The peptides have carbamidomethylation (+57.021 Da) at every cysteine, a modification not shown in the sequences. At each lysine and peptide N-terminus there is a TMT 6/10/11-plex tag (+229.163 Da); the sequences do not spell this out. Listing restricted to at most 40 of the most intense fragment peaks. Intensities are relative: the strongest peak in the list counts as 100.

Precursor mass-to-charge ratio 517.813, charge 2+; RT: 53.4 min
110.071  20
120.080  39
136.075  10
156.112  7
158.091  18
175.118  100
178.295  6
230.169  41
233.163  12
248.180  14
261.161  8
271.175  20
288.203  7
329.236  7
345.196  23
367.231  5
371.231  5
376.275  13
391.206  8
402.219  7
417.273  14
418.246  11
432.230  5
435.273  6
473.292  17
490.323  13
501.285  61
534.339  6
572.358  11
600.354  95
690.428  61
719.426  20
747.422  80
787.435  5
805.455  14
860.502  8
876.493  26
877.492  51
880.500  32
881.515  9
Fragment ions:
mz,ion
175.118,y1 +R
288.203,y2 +I
435.273,y3 +F
534.339,y4 +V
690.428,y6 +GV
345.196,b1 +D
402.219,b2 +G
501.285,b3 +V
600.354,b4 +V
747.422,b5 +F
860.502,b6 +I
158.091,y1-NH3
271.175,y2-NH3
418.246,y3-NH3
473.292,a3
572.358,a4
719.426,a5
233.163,internal FI-CO
261.161,internal FI
120.080,immonium F
230.169,whole tag
Best hit: DGVVFIR - 99%
Molecular formula: C45[13C]4H80N11[15N]O12
Theoretical neutral mass: 1033.6123 Da
Cleavages seen: 6 of 6
Protein match: Dermatan-sulfate epimerase (Dse, Q8BLI4)
Species: Mus musculus
Residues the ladder does not order: none

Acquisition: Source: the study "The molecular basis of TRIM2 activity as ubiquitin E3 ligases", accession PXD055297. Organisms in this study: Homo sapiens and Mus musculus. Experimental condition: method: TMT isobaric labelling, high pH reversed-phase fractionation, nanoLC-MS/MS DDA; fraction: fraction 11. Digest: trypsin. Dissociation method: HCD.